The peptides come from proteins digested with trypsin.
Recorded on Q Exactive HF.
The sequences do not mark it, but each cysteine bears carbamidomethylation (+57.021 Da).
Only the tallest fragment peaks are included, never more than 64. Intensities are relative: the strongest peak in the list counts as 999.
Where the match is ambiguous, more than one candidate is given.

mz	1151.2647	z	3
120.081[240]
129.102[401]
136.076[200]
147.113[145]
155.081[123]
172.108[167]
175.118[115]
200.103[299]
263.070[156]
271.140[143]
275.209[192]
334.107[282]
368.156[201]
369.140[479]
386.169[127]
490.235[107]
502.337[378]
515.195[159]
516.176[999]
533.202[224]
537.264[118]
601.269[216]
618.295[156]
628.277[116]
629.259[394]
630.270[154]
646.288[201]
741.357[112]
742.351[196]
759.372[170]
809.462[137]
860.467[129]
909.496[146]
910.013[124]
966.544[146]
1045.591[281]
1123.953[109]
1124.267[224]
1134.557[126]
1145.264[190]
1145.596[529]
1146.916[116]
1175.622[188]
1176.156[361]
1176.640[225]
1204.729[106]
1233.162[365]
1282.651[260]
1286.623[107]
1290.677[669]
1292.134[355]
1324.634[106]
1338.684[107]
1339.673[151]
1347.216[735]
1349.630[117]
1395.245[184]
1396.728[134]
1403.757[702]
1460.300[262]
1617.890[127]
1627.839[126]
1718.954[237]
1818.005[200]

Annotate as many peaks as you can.
147.113 y1; 275.209 y2; 502.337 y4; 1617.890 y14; 809.462 y14^2; 1718.954 y15; 1818.005 y16; 1233.162 y22^2; 1290.677 y23^2; 1347.216 y24^2; 1403.757 y25^2; 1460.300 y26^2; 200.103 b2; 271.140 b3; 386.169 b4; 533.202 b5; 646.288 b6; 759.372 b7; 129.102 y1-H2O; 1338.684 y24-NH3^2; 1395.245 y25-NH3^2; 368.156 b4-H2O; 369.140 b4-NH3; 515.195 b5-H2O; 516.176 b5-NH3; 628.277 b6-H2O; 629.259 b6-NH3; 741.357 b7-H2O; 742.351 b7-NH3; 172.108 a2; 618.295 a6; 1145.264 p-H2O^3; 1145.596 p-NH3^3; 263.070 int. DM(+15.99); 334.107 int. ADM(+15.99); 490.235 int. IFDN; 120.081 imm. F

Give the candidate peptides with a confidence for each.
QAADM(+15.99)ILLDDNFASIVTGVEEGRLIFDNLKK
Assignment confidence: 99%

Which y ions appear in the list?
y1, y2, y4, y14, y15, y16, y22, y23, y24, y25 and y26.

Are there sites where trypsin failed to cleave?
Number missed: 2, directly after R23 and K30.